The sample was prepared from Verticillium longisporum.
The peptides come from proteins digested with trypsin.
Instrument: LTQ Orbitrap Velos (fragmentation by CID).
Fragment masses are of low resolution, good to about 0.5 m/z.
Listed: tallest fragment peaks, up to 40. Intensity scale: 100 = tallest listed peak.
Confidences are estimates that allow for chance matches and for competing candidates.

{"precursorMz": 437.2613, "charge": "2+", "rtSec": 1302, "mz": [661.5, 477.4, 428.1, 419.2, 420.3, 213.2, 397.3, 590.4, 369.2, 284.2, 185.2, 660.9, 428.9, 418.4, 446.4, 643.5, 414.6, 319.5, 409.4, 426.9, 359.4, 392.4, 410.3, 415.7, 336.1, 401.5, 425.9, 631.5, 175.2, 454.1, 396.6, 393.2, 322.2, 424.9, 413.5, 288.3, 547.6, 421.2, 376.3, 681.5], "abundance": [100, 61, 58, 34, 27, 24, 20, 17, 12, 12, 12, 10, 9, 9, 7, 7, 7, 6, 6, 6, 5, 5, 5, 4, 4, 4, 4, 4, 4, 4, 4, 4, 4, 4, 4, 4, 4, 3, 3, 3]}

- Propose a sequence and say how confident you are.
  {"IVALGTSGR": "very high"}

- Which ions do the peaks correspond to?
  175.2 y1, 185.2 a2, 213.2 b2, 284.2 b3, 369.2 a4, 397.3 b4, 428.1 precursor-18^2, 477.4 y5, 590.4 y6, 643.5 y7-18, 661.5 y7, 681.5 b8-18

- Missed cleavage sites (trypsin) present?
  None.

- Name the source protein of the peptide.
  Alkaline proteinase like (HYQ45_002349, A0A8I2ZYU6), residues 367 to 375; it is shared, with other genes numbering 6.

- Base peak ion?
  mz=661.5; ion=y7; description=the last 7 residues (ALGTSGR), charge 1+

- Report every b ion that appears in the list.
  b2, b3 and b4.